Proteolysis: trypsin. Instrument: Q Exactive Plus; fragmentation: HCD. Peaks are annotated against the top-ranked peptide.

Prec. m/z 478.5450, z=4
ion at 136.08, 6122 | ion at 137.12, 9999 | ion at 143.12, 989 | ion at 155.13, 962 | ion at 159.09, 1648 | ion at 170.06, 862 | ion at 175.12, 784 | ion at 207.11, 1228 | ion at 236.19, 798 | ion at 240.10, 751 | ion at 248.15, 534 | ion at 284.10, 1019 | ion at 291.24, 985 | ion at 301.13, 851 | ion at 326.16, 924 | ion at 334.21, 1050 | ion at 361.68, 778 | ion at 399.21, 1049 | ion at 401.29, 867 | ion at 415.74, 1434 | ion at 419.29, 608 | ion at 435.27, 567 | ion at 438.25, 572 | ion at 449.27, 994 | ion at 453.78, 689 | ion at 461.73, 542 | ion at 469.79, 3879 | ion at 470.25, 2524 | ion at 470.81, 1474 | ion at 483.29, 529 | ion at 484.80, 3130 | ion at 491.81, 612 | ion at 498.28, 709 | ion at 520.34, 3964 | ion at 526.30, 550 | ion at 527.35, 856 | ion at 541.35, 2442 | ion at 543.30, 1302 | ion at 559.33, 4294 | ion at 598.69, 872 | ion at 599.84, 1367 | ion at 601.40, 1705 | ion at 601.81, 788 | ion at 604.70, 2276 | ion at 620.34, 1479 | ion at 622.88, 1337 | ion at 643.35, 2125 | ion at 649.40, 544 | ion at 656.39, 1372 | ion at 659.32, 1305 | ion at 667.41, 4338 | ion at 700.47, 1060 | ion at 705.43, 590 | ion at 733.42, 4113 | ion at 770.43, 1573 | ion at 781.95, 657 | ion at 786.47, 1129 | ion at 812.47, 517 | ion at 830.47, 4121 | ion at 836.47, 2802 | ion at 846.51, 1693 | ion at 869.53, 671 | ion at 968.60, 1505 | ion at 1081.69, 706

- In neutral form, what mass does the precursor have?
  1910.151 Da [(m/z − 1.00728) × 4].

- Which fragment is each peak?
  155.13 (y1 +K(+8)) | 291.24 (y2 +K(+8)) | 419.29 (y3 +Q) | 520.34 (y4 +T) | 667.41 (y5 +F) | 334.21 (y5(2+)) | 830.47 (y6 +Y) | 415.74 (y6(2+)) | 483.29 (y12(3+)) | 781.95 (y13(2+) +D) | 559.33 (y14(3+) +I) | 604.70 (y15(3+) +K(+8)) | 453.78 (y15(4+)) | 236.19 (b2 +VK(+8)) | 968.60 (b9) | 484.80 (b9(2+)) | 1081.69 (b10 +I) | 541.35 (b10(2+)) | 622.88 (b11(2+) +Y) | 137.12 (y1-H2O) | 401.29 (y3-H2O) | 649.40 (y5-H2O) | 812.47 (y6-H2O) | 136.08 (imm(Y))

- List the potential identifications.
  VK(+8)IDR(+10)PAGIIYFTQK(+8)K(+8)
P(correct): 99%